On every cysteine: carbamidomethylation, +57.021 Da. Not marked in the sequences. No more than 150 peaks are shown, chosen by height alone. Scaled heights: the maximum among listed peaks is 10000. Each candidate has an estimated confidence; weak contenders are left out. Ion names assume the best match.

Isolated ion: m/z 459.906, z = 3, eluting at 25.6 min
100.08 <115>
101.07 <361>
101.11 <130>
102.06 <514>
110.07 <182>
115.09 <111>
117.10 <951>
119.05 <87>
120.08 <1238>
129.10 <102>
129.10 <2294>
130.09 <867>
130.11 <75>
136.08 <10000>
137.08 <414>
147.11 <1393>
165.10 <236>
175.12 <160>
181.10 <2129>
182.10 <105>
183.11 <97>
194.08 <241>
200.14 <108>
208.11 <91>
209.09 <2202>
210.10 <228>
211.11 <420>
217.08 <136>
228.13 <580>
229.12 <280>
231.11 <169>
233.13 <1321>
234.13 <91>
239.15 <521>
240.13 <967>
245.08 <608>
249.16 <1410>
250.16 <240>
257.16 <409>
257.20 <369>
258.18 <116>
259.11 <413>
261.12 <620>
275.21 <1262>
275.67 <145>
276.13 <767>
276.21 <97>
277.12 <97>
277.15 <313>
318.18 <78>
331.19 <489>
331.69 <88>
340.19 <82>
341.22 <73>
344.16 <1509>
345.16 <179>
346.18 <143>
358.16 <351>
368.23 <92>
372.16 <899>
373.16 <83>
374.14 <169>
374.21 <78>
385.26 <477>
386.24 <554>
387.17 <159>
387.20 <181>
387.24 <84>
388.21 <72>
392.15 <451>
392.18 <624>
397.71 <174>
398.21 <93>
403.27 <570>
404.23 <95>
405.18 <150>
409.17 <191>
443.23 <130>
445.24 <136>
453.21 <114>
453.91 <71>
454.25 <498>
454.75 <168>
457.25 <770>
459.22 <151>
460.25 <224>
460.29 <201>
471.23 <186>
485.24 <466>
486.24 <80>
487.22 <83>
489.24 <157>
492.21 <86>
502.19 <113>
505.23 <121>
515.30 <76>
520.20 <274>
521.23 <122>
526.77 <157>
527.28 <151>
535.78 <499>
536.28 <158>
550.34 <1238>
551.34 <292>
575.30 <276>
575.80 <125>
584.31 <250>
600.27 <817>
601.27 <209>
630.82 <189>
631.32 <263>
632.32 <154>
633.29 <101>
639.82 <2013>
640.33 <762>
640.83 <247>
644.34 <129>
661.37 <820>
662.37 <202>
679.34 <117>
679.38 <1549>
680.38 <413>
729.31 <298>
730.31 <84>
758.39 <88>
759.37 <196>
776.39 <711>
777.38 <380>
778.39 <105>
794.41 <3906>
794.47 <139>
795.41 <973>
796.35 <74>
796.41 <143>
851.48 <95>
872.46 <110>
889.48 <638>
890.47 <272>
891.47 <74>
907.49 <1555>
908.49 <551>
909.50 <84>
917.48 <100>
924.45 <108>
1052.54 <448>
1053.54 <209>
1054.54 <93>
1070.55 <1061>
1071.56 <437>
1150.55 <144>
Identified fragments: {"101.07": "Imm-Q", "101.11": "Imm-K", "102.06": "Imm-E", "120.08": "Imm-F", "129.10": "y1-H2O", "130.09": "y1-NH3", "130.11": "y1-H2O M+1", "136.08": "Imm-Y", "137.08": "Imm-Y M+1", "147.11": "y1", "181.10": "internal-Q[-17.0265]P-CO", "182.10": "internal-Q[-17.0265]P-CO M+1", "183.11": "a2", "194.08": "b2-NH3", "209.09": "internal-Q[-17.0265]P", "210.10": "internal-Q[-17.0265]P M+1", "211.11": "b2", "217.08": "internal-DE-CO", "229.12": "internal-LD", "233.13": "internal-PY-CO", "234.13": "internal-PY-CO M+1", "245.08": "internal-DE", "249.16": "internal-YL-CO", "250.16": "internal-YL-CO M+1", "257.16": "internal-QK", "257.20": "y2-H2O", "258.18": "y2-NH3", "259.11": "internal-EF-H2O", "261.12": "internal-PY", "275.21": "y2", "275.67": "y4 2+", "276.13": "internal-FQ", "276.21": "y2 M+1", "277.12": "internal-EF", "277.15": "internal-YL", "331.19": "y5-H2O 2+", "331.69": "y5-H2O 2+ M+1", "340.19": "y5 2+", "358.16": "internal-LDE", "372.16": "internal-Q[-17.0265]PY", "373.16": "internal-Q[-17.0265]PY M+1", "374.14": "internal-DEF-H2O", "374.21": "internal-PYL", "385.26": "y3-H2O", "386.24": "y3-NH3", "387.17": "internal-EFQ-H2O", "387.24": "y3-NH3 M+1", "392.15": "internal-DEF", "392.18": "internal-YLD", "397.71": "y6 2+", "398.21": "y6 2+ M+1", "403.27": "y3", "404.23": "internal-FQK", "405.18": "internal-EFQ", "443.23": "a4", "445.24": "y7-H2O 2+", "453.21": "b4-H2O", "453.91": "precursor-H2O 3+", "454.25": "y7 2+", "454.75": "y7 2+ M+1", "471.23": "b4", "485.24": "internal-Q[-17.0265]PYL", "486.24": "internal-Q[-17.0265]PYL M+1", "489.24": "internal-PYLD", "505.23": "internal-LDEF", "520.20": "internal-DEFQ", "521.23": "internal-YLDE", "526.77": "y8-H2O 2+", "527.28": "y8-H2O 2+ M+1", "535.78": "y8 2+", "536.28": "y8 2+ M+1", "550.34": "y4", "551.34": "y4 M+1", "575.30": "y9-H2O 2+", "575.80": "y9-H2O 2+ M+1", "584.31": "b5", "630.82": "y10-H2O 2+", "631.32": "y10-H2O 2+ M+1", "639.82": "y10 2+", "640.33": "y10 2+ M+1", "640.83": "y10 2+ M+2", "661.37": "y5-H2O", "662.37": "y5-H2O M+1", "679.38": "y5", "680.38": "y5 M+1", "776.39": "y6-H2O", "777.38": "y6-NH3", "794.41": "y6", "795.41": "y6 M+1", "796.41": "y6 M+2", "889.48": "y7-H2O", "907.49": "y7", "908.49": "y7 M+1", "909.50": "y7 M+2", "1052.54": "y8-H2O", "1053.54": "y8-H2O M+1", "1054.54": "y8-H2O M+2", "1070.55": "y8", "1071.56": "y8 M+1"}
Candidate: VQ[-17.0265]PYLDEFQKK
Reliability: 70%
Also possible: something unlisted, probability 30%
Observed mass: 1376.696 Da

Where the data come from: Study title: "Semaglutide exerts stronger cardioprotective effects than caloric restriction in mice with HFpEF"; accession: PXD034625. In terms of species, the sample is from Mus musculus. Sample conditions: material: blood plasma. Proteins were proteolysed with trypsin. The fragments were produced by HCD.